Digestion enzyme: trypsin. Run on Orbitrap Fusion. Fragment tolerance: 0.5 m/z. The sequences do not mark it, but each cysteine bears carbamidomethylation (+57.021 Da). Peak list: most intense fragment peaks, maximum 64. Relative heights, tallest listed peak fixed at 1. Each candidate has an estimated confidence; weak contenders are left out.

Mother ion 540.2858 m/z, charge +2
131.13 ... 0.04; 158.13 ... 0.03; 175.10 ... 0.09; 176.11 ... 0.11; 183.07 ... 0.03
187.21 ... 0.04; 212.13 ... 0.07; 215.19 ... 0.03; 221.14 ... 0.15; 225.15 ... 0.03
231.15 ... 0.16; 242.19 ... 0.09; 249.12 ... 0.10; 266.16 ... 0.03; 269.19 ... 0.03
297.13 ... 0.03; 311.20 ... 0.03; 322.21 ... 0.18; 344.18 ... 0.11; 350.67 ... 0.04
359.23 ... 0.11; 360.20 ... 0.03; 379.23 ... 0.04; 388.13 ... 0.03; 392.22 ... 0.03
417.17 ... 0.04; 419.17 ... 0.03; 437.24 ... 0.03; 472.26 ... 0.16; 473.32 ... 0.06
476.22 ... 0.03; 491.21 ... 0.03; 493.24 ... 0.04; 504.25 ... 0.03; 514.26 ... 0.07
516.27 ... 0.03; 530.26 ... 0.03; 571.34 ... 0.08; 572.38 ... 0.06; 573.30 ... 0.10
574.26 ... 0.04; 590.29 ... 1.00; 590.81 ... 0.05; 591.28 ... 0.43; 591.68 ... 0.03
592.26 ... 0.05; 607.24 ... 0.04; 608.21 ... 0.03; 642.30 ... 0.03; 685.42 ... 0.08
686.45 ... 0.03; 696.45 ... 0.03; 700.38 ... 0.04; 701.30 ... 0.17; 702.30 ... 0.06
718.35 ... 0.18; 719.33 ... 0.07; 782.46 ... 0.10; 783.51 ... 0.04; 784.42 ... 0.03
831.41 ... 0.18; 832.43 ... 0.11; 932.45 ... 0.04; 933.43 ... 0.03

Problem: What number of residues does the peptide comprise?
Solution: 9 residues long.

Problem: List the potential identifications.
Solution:
1. FTLQPGNFR, probability 99%

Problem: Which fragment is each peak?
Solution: 590.29 [y5+] | 322.21 [y2+] | 718.35 [y6+] | 831.41 [y7+] | 701.30 [y6-NH3+] | 231.15 [b2-H2O+] | 472.26 [b4-H2O+] | 221.14 [a2+] | 832.43 [y7+ 13C] | 344.18 [b3-H2O+] | 573.30 [y5-NH3+] | 249.12 [b2+] | 175.10 [y1+] | 719.33 [y6+ 13C] | 702.30 [y6-NH3+ 13C] | 574.26 [y5-NH3+ 13C] | 700.38 [y6-H2O+] | 493.24 [y4+] | 932.45 [y8+] | 419.17 [y3-NH3+] | 158.13 [y1-NH3+] | 476.22 [y4-NH3+]

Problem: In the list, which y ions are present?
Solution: y1, y2, y4, y5, y6, y7 and y8.

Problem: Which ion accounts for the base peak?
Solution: m/z 590.29 is identified as y5+, representing the last 5 residues (PGNFR), charge 1+.

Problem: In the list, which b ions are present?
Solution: b2.

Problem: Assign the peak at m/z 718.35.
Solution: m/z: 718.35 | Ion: y6+ | Description: the last 6 residues (QPGNFR), charge 1+